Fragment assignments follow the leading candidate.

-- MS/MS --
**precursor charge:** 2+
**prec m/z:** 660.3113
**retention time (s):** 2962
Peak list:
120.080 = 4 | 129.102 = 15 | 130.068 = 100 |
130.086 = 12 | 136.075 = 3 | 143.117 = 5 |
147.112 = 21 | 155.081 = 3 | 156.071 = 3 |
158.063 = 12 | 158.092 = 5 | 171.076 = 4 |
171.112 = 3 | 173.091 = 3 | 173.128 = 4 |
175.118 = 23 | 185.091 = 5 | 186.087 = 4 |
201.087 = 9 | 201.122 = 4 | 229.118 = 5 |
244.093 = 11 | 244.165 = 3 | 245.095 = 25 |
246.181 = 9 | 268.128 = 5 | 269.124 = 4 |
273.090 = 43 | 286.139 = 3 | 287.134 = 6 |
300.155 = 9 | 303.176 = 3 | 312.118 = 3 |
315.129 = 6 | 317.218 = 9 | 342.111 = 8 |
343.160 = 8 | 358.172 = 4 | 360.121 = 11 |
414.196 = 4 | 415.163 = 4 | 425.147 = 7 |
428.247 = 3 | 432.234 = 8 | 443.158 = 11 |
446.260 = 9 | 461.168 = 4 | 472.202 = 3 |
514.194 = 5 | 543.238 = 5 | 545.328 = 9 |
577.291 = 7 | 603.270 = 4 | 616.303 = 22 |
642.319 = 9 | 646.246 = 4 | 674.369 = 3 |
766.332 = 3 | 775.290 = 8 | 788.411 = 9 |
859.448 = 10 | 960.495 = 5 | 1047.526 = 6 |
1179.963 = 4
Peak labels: 130.068 is a1+, 273.090 is b2+, 245.095 is a2+, 147.112 is y1+, 129.102 is y1-H2O+, 130.086 is y1-NH3+, 158.063 is b1+, 443.158 is b4-H2O+, 360.121 is b3+, 244.093 is internal NE, 859.448 is y8+, 300.155 is internal VEA, 317.218 is y3+, 246.181 is y2+, 788.411 is y7+, 446.260 is y4+, 545.328 is y5+, 201.087 is internal EA, 775.290 is b7+, 342.111 is b3-H2O+, 343.160 is internal NEV, 315.129 is internal ANE, 1047.526 is y10+, 287.134 is internal TAN, 158.092 is internal AN-CO, 229.118 is internal EV, 143.117 is internal AV-CO, 960.495 is y9+, 514.194 is b5-H2O+, 646.246 is b6+, 186.087 is internal AN, 414.196 is internal ANEV, 461.168 is b4+, 269.124 is internal TAN-H2O, 201.122 is internal EV-CO, 155.081 is internal TA-H2O, 171.112 is internal AV, 428.247 is y4-H2O+, 173.091 is internal TA, 674.369 is y6+, 472.202 is internal NEVE
Ranking:
- [Delta:H(2)C(2)]-MDSTANEVEAVK: 90%
Matched intensity: 76% | Backbone bonds with an ion: 11 of 11 | Protein match: Protein disulfide-isomerase (P4HB, P07237) | Species: Homo sapiens | Residues whose order the peaks leave open: none

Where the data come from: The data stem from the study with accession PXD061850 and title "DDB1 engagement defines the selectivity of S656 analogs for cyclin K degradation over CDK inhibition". The origin of the sample is Homo sapiens. The study characterises S656, a molecular glue degrader that drives CRL4-dependent degradation of cyclin K, found in a phenotypic screen of primary acute myeloid leukemia specimens. Whole-proteome mass spectrometry compared OCI-AML5 cells treated for 5 hours with 8 µM S656 or DMSO vehicle in biological triplicate. The peptides come from proteins digested with trypsin. The instrument in this experiment was Q Exactive HF; ions were fragmented by HCD.